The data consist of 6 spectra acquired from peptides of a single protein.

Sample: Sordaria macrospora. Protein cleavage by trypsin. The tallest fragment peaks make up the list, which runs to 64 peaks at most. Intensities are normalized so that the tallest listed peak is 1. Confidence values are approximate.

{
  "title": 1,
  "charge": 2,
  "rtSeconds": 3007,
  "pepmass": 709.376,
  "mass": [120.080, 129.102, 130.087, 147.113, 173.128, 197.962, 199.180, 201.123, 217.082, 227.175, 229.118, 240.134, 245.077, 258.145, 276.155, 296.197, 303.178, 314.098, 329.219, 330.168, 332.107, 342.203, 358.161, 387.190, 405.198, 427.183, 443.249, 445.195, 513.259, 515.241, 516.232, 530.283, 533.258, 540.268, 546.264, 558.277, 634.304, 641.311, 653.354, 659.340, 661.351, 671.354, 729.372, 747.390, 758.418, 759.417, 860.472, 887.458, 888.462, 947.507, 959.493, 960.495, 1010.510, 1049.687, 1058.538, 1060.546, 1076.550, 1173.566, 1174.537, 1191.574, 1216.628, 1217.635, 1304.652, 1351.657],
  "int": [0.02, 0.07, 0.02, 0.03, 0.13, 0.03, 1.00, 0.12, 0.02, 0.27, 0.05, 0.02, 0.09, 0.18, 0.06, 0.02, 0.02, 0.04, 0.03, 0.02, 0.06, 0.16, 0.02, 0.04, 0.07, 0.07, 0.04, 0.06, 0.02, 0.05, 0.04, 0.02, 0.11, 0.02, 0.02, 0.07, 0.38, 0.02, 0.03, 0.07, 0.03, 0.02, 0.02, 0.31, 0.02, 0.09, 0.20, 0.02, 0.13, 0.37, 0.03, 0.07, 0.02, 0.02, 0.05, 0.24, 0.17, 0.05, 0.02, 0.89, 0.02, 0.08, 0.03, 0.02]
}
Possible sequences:
- LIDESLLTQEEK - almost certain, 99%
Identified fragments: y1 at 147.11; y2 at 276.16; y3 at 405.20; y4 at 533.26; y5 at 634.30; y6 at 747.39; y7 at 860.47; y8 at 947.51; y9 at 1076.55; y10 at 1191.57; y11 at 1304.65; b2 at 227.18; b3 at 342.20; b5 at 558.28; b6 at 671.35; y1-H2O at 129.10; y1-NH3 at 130.09; y2-H2O at 258.15; y3-H2O at 387.19; y4-H2O at 515.24; y4-NH3 at 516.23; y6-H2O at 729.37; y9-H2O at 1058.54; y10-H2O at 1173.57; y10-NH3 at 1174.54; b5-H2O at 540.27; b6-H2O at 653.35; a2 at 199.18; a5 at 530.28; internal SL-CO at 173.13; internal SL at 201.12; internal ES at 217.08; internal ID at 229.12; internal DE at 245.08; internal DES-H2O at 314.10; internal ESL at 330.17; internal DES at 332.11; internal IDE at 358.16; internal ESLL at 443.25; internal IDES at 445.20

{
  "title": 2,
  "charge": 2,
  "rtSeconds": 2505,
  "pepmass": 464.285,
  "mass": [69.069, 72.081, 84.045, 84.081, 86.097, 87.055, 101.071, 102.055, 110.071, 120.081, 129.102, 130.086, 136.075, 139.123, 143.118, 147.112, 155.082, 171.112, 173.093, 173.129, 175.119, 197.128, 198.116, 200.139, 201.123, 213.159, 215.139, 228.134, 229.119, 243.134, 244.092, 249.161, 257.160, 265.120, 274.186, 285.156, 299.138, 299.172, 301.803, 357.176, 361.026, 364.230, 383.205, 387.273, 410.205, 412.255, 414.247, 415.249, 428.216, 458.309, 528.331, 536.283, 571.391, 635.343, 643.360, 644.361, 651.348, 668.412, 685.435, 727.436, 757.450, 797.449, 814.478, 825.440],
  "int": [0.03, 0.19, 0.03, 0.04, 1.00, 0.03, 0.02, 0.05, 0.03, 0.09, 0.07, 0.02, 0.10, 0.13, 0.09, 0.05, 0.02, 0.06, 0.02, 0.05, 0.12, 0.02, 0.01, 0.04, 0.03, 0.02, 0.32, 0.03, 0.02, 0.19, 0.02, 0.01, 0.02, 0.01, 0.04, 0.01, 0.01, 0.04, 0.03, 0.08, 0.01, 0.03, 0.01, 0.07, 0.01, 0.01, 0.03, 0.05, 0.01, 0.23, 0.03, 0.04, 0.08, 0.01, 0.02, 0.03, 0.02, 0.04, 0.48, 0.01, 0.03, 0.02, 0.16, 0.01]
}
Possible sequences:
- IENLAIVR - almost certain, 99%
Identified fragments: y1 at 175.12; y2 at 274.19; y3 at 387.27; y4 at 458.31; y5 at 571.39; y6 at 685.44; y7 at 814.48; b2 at 243.13; b3 at 357.18; y2-NH3 at 257.16; y6-NH3 at 668.41; y7-NH3 at 797.45; a2 at 215.14; internal NL-CO at 200.14; internal IV at 213.16; internal NL at 228.13; internal EN at 244.09; internal NLA at 299.17; internal NLAI at 412.26; internal ENLA at 428.22; Imm-V at 72.08; Imm-E-H2O at 84.05; Imm-L/I at 86.10; Imm-N at 87.06; Imm-E at 102.06

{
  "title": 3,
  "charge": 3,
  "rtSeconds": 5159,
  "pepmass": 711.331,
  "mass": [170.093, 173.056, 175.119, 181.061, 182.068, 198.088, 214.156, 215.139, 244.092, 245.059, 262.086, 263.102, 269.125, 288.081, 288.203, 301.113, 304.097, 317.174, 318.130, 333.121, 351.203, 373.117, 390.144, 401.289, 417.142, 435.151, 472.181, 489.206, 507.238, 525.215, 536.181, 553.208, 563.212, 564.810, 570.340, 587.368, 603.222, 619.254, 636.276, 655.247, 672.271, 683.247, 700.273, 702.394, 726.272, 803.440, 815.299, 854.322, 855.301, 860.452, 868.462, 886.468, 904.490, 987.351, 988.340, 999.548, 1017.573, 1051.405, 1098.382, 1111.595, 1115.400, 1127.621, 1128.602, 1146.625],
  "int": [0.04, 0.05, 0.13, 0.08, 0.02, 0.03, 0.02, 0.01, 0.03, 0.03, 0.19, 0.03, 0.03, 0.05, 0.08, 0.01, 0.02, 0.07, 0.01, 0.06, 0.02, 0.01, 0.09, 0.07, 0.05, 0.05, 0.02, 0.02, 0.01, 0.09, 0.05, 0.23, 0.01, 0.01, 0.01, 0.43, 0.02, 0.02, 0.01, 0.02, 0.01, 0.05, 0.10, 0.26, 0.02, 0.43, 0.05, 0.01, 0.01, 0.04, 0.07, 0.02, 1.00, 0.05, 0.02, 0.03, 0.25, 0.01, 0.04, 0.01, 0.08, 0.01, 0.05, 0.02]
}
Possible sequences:
- NM[Oxidation]AGYFDGDQLTTDWLLR - almost certain, 99%
Identified fragments: y1 at 175.12; y2 at 288.20; y3 at 401.29; y4 at 587.37; y5 at 702.39; y6 at 803.44; y7 at 904.49; y8 at 1017.57; b2 at 262.09; b3 at 333.12; b4 at 390.14; b5 at 553.21; b6 at 700.27; b7 at 815.30; b9 at 987.35; b10 at 1115.40; y4-NH3 at 570.34; y9-H2O at 1127.62; y9-NH3 at 1128.60; y9-NH3²⁺ at 564.81; b2-CH4SO at 198.09; b2-NH3 at 245.06; b3-CH4SO at 269.13; b4-NH3 at 373.12; b5-CH4SO at 489.21; b5-NH3 at 536.18; b6-CH4SO at 636.28; b6-NH3 at 683.25; b8-H2O at 854.32; b8-NH3 at 855.30; b10-NH3 at 1098.38; a5 at 525.22; internal DG at 173.06; internal LT at 215.14; internal DQ at 244.09; internal FD at 263.10; internal DGD at 288.08; internal GDQ at 301.11; internal TTD at 318.13; internal FDGD at 435.15

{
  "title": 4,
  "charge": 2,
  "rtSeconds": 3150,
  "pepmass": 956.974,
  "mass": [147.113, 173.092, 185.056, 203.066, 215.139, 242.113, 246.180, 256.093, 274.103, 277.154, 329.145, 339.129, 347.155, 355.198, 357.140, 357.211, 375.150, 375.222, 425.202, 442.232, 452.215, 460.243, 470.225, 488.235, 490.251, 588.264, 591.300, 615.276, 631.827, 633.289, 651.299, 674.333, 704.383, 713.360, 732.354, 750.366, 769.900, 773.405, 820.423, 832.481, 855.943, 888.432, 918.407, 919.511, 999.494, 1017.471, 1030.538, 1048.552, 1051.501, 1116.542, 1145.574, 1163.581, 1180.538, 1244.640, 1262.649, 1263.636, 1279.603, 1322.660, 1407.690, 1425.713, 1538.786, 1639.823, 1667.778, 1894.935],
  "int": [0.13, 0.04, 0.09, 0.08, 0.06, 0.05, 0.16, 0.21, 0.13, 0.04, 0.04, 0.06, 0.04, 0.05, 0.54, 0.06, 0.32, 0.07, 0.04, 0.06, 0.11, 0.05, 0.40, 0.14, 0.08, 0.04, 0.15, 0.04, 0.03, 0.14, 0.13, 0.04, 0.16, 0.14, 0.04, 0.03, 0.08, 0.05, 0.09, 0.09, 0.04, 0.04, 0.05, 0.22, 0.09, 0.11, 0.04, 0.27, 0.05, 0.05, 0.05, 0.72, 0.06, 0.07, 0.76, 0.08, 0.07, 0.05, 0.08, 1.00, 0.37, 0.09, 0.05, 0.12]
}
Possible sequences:
- DSATLYVDESKLTDEVK - almost certain, 99%
Identified fragments: y1 at 147.11; y2 at 246.18; y3 at 375.22; y4 at 490.25; y5 at 591.30; y6 at 704.38; y7 at 832.48; y8 at 919.51; y9 at 1048.55; y10 at 1163.58; y11 at 1262.65; y11²⁺ at 631.83; y12 at 1425.71; y12²⁺ at 713.36; y13 at 1538.79; y13²⁺ at 769.90; y14 at 1639.82; y14²⁺ at 820.42; y15²⁺ at 855.94; b2 at 203.07; b3 at 274.10; b4 at 375.15; b5 at 488.24; b6 at 651.30; b7 at 750.37; b12 at 1322.66; b15 at 1667.78; y3-H2O at 357.21; y9-H2O at 1030.54; y10-H2O at 1145.57; y11-H2O at 1244.64; y12-H2O at 1407.69; b2-H2O at 185.06; b3-H2O at 256.09; b4-H2O at 357.14; b5-H2O at 470.23; b6-H2O at 633.29; b7-H2O at 732.35; a4 at 347.16; a5 at 460.24; internal AT at 173.09; internal TL at 215.14; internal LY at 277.15

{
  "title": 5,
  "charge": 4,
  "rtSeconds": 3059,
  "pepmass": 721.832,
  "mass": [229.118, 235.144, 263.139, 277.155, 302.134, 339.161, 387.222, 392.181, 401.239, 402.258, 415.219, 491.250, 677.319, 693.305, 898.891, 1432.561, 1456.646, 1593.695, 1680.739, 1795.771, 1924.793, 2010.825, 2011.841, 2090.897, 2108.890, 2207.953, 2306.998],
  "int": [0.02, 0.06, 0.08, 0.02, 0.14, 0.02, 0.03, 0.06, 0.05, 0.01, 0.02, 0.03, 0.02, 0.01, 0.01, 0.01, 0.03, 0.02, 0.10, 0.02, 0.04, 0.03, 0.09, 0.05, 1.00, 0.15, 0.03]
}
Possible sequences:
- SVDIYVVPSEDSHASEYITDC[Carbamidomethyl]DARR - almost certain, 99%
Identified fragments: y3 at 402.26; y5 at 677.32; y5²⁺ at 339.16; y11²⁺ at 693.31; y12 at 1456.65; y13 at 1593.70; y14 at 1680.74; y15 at 1795.77; y16 at 1924.79; y17 at 2011.84; y18 at 2108.89; y19 at 2207.95; y20 at 2307.00; b3 at 302.13; b4 at 415.22; y18-H2O at 2090.90; a4 at 387.22; internal DI at 229.12; internal YV-CO at 235.14; internal YV at 263.14; internal IY at 277.16; internal DIY at 392.18; internal VDIY at 491.25

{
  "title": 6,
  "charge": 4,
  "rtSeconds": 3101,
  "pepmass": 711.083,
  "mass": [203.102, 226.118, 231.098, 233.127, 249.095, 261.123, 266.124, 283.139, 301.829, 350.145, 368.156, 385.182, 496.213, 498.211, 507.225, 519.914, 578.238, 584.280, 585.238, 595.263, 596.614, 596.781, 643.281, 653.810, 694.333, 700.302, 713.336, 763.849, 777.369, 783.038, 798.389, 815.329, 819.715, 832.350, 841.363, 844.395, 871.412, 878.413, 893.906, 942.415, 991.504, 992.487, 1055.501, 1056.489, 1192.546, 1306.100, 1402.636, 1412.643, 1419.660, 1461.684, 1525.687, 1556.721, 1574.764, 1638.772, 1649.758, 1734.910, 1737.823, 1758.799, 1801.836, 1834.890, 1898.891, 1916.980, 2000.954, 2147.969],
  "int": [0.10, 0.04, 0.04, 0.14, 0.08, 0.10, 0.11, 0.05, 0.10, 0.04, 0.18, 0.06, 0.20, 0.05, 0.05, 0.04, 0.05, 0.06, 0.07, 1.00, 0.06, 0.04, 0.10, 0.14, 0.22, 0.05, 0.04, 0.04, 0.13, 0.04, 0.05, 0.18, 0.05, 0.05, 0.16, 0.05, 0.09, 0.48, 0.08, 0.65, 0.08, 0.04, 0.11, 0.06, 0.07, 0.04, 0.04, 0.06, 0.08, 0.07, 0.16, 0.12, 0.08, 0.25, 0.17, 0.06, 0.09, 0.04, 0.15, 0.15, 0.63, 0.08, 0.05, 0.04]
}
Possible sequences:
- TEHQFGDKPYLGFEHITM[Oxidation]VPYC[Carbamidomethyl]R - almost certain, 99%
Identified fragments: y3 at 498.21; y4 at 595.26; y5 at 694.33; y6 at 841.36; y7 at 942.42; y8 at 1055.50; y9 at 1192.55; y9²⁺ at 596.78; y12 at 1525.69; y13 at 1638.77; y14 at 1801.84; y15 at 1898.89; y21²⁺ at 1306.10; b2 at 231.10; b3 at 368.16; b4 at 496.21; b5 at 643.28; b6 at 700.30; b7 at 815.33; b14 at 1649.76; b15²⁺ at 893.91; b17 at 2000.95; b18 at 2147.97; y4-NH3 at 578.24; y6-CH4SO at 777.37; y7-CH4SO at 878.41; y8-CH4SO at 991.50; y12-CH4SO at 1461.68; y13-CH4SO at 1574.76; y15-CH4SO at 1834.89; b3-H2O at 350.15; a2 at 203.10; internal PY-CO at 233.13; internal PY at 261.12; internal HQ at 266.12; internal M[Oxidation]VPY at 507.23

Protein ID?
Probable Xaa-Pro aminopeptidase P (SMACR_08089, A0A8S8ZKU6).

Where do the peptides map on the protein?
SVDIYVVPSEDSHASEYITDCDARR (91-115), DSATLYVDESKLTDEVK (298-314), IENLAIVR (604-611), TEHQFGDKPYLGFEHITMVPYCR (615-637), LIDESLLTQEEK (639-650), NMAGYFDGDQLTTDWLLR (663-680).

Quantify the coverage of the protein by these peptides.
Covered residues: 103/685 (15%).